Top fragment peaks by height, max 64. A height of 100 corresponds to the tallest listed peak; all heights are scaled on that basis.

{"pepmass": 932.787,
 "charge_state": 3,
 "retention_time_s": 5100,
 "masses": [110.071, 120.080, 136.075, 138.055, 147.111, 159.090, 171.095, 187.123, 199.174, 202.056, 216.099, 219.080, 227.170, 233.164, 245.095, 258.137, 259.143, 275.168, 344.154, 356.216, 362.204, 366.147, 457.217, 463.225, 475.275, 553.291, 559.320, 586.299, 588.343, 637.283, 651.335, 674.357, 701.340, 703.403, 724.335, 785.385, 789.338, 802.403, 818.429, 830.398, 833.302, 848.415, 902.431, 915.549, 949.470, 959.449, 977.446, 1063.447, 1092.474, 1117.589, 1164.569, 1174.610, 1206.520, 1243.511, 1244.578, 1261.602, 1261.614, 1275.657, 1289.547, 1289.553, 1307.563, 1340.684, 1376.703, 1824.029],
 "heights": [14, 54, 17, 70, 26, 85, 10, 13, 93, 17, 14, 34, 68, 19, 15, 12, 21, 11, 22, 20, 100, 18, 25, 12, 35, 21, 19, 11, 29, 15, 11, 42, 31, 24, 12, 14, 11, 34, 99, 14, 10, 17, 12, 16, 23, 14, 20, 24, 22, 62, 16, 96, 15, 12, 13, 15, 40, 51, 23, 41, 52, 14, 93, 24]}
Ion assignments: 147.111 [y1] | 275.168 [y2] | 362.204 [y3] | 703.403 [y6] | 818.429 [y7] | 1117.589 [y9] | 1174.610 [y10] | 1275.657 [y11] | 1376.703 [y12] | 356.216 [b3] | 586.299 [b5] | 701.340 [b6] | 848.415 [b7] | 977.446 [b8] | 1092.474 [b9] | 1206.520 [b10] | 1307.563 [b11] | 830.398 [b7-H2O] | 959.449 [b8-H2O] | 1289.553 [b11-H2O] | 216.099 [internal NT] | 120.080 [F immonium] | 159.090 [W immonium]
Proposed sequence: LLETEDFEDNTITTGWLDDLISQK (confidence 99%)
Calculated mass: 2795.3389 Da | Explained intensity: 50% | Cleavages seen: 17 of 23 | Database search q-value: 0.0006 | Order not shown by the fragments: L1-E3, T4-E5, W16-L17, D19-I21

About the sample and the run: Peptides were produced with trypsin as the protease.